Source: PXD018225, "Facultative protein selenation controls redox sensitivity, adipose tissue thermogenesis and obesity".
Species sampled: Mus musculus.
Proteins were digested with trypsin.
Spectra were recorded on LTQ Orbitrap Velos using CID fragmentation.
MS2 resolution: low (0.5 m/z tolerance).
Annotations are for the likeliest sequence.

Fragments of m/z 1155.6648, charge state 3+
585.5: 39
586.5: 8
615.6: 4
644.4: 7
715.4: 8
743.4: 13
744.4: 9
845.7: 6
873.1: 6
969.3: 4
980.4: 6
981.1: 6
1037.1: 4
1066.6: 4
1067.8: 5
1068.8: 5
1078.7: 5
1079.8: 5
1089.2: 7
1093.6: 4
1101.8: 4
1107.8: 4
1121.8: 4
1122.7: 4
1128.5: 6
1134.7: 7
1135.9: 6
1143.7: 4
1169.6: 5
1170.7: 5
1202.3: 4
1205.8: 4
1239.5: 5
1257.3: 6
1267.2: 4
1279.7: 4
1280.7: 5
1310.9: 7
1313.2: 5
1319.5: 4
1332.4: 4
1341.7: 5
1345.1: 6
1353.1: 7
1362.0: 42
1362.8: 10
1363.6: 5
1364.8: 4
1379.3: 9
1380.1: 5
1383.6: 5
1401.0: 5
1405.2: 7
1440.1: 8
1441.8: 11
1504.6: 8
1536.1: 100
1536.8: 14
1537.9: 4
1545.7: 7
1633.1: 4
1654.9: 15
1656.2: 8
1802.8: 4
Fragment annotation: y6 (845.7), y14^2 (873.1), y17^2 (980.4), y18^2 (1037.1), y19^2 (1093.6), y23^2 (1313.2), y24^2 (1362.0), y26^2 (1440.1), y27^2 (1504.6), b4 (644.4), b5 (743.4), b8 (1067.8), b10 (1279.7), b23^2 (1310.9), b28-H2O^2 or b28-NH3^2 (1536.8)
Putative IDs:
  (+229.16)-VEEGVPQVLVLISAGPSSDEIRDSVVALK(+229.16) (0.90)
Formula: C148[13C]8H264N36[15N]2O49
Theoretical neutral mass: 3463.9543 Da
Mass error: +5.3 ppm
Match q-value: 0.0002
Protein match: Collagen alpha-3(VI) chain (Col6a3, E9PWQ3)
Protein positions: 341-369
Precursor neutral mass: 3463.973 Da
Order not shown by the fragments: V1-E2, Q7-V8, L9-V10, S13-G15, P16-D23, S24-K29